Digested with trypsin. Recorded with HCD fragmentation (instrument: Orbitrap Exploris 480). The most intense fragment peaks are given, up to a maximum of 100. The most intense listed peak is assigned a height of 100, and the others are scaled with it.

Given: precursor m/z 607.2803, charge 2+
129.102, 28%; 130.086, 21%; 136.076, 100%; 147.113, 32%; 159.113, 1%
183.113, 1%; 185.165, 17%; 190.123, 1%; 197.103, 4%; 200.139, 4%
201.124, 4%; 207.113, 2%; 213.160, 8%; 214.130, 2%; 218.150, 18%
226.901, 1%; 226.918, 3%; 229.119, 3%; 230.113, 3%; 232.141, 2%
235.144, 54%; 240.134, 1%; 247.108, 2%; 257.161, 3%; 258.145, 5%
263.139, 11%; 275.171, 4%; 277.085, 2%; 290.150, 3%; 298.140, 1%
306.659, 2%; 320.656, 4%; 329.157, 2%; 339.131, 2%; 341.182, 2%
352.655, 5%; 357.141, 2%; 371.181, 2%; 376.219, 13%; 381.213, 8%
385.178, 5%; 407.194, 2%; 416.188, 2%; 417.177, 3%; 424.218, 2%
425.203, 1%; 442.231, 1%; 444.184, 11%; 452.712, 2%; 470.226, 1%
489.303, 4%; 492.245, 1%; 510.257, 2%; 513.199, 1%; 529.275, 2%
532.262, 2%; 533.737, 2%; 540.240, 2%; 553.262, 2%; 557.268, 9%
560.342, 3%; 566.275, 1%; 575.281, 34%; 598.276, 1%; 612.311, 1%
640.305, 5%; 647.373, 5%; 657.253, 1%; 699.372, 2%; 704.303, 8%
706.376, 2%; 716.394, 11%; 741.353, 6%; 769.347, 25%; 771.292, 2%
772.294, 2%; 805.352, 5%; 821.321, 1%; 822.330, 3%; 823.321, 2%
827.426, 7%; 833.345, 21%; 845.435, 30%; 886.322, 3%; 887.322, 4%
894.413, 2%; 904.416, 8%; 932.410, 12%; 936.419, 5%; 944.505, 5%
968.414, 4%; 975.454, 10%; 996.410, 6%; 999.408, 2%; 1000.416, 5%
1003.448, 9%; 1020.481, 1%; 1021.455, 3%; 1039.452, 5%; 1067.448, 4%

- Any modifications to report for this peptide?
  The answer is yes: deamidation on N3 and oxidation on M6.

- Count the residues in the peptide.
  Number of residues: 10.

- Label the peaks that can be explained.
  147.11 -> y1+ +K | 218.15 -> y2+ +A | 381.21 -> y3+ +Y | 510.26 -> y4+ +E | 214.13 -> b2+ +GR | 329.16 -> b3+ +N[Deamidated] | 444.18 -> b4+ +D | 557.27 -> b5+ +L | 704.30 -> b6+ +M[Oxidation] | 352.66 -> b6++ | 833.35 -> b7+ +E | 417.18 -> b7++ | 996.41 -> b8+ +Y | 1067.45 -> b9+ +A | 129.10 -> y1-H2O+ | 130.09 -> y1-NH3+ | 200.14 -> y2-H2O+ | 201.12 -> y2-NH3+ | 492.25 -> y4-H2O+ | 706.38 -> y6-CH4SO+ | 197.10 -> b2-NH3+ | 540.24 -> b5-NH3+ | 640.31 -> b6-CH4SO+ | 769.35 -> b7-CH4SO+ | 932.41 -> b8-CH4SO+ | 1003.45 -> b9-CH4SO+ | 416.19 -> a4+ | 529.28 -> a5+ | 805.35 -> a7+ | 968.41 -> a8+ | 1039.45 -> a9+ | 575.28 -> p-CH4SO++ | 598.28 -> p-H2O++ | 136.08 -> immonium Y

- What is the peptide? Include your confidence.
  GRN[Deamidated]DLM[Oxidation]EYAK
Certainty: 99%

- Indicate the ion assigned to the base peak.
  m/z 136.076 represents immonium Y, namely the immonium ion of tyrosine.